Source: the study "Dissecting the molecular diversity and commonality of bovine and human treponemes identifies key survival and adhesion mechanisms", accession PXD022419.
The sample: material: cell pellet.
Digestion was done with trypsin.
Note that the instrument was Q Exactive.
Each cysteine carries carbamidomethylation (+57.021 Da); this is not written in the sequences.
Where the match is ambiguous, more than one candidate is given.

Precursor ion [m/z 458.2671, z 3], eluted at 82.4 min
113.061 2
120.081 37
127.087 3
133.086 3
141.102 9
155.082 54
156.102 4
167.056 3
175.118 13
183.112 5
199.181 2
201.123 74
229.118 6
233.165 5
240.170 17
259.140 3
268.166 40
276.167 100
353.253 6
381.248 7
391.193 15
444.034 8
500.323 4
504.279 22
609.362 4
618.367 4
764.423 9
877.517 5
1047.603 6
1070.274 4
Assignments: 175.118 y1; 276.167 y2; 391.193 y3; 504.279 y4; 764.423 y6; 877.517 y7; 1047.603 y9; 229.118 b2; 609.362 b6; 259.140 y2-NH3; 201.123 a2; 127.087 internal-PG-CO; 155.082 internal-PG; 268.166 internal-LPG; 381.248 internal-LPGI; 120.081 imm F
Leading candidate: DLPGIIFIIDTR
Confidence in the match: leaning, 75%
Other contenders: DLPGILFIIDTR, doubtful, 25%
I/L variants: identical fragment masses.